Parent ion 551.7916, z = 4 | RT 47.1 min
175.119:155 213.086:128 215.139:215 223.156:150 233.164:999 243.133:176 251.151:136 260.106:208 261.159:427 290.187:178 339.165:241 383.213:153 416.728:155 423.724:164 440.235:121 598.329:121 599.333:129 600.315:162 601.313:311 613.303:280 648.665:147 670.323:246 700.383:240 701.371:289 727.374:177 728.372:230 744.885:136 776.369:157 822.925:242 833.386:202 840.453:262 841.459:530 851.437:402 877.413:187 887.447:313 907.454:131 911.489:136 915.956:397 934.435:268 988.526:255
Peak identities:
175.119 → y_1
233.164 → a_2
261.159 → b_2
440.235 → y_3
648.665 → y_16^3
670.323 → y_5
744.885 → y_12^2
833.386 → y_6
851.437 → y_14^2
907.454 → y_15-NH3^2
915.956 → y_15^2
934.435 → y_7
Peptide: IFLENVIRDAVTYTEH(cam)AR, 0.50 / IFLENVIRD(cam)AVTYTEHAR, 0.15 / IFLENVIRDAVTYTE(cam)HAR, 0.05 / another sequence or form, 0.30
Same sequence; the site is what is uncertain.
Neutral mass: 2203.137 Da

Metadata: The sample was taken from Nicotiana benthamiana. The sample: material: leaf; treatment: vehicle (DMSO). Proteins were proteolysed with trypsin. Data were collected with HCD fragmentation on Q Exactive.